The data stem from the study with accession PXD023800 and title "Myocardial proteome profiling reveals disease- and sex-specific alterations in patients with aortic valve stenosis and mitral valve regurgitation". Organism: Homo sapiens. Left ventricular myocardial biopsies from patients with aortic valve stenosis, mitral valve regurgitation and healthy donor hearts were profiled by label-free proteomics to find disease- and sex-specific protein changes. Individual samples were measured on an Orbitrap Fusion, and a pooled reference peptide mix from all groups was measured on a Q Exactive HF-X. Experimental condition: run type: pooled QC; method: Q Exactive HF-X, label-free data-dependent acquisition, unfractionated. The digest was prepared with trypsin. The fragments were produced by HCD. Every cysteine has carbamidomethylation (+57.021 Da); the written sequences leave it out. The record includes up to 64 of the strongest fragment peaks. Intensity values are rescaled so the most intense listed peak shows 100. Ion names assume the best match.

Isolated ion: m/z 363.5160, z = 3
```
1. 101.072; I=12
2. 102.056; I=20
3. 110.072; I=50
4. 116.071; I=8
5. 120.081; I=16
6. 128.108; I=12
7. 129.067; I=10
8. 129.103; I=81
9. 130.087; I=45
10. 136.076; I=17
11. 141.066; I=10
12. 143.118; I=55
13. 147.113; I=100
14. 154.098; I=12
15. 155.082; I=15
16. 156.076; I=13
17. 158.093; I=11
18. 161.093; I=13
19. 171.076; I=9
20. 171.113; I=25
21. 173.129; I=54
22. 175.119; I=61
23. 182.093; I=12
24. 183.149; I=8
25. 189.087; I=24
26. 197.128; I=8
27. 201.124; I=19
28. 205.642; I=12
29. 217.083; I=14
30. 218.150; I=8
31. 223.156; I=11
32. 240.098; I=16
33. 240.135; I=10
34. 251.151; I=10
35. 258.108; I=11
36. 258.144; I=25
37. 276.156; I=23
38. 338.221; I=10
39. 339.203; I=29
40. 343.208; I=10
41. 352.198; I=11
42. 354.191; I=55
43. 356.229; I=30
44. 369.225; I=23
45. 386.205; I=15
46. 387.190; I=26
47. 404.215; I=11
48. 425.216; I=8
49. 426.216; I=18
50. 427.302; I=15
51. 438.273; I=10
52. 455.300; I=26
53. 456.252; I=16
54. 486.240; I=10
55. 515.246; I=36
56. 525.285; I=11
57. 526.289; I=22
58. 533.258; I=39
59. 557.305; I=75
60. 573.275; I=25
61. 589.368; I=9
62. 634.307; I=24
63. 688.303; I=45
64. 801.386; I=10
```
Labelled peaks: 175.12: y1 +R; 486.24: y4 +SSH; 573.28: y5 +S; 688.30: y6 +D; 801.39: y7 +L; 201.12: b2 +VT; 158.09: y1-NH3; 173.13: a2; 110.07: immonium H
Match: VTSLDSSSHR (0.99)
Elemental formula: C43H73N15O18; Monoisotopic mass: 1087.5258 Da; Mass error: +0.3 ppm; Matched intensity: 19%; Backbone bonds with an ion: 6 of 9; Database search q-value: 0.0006; Observed mass: 1087.526 Da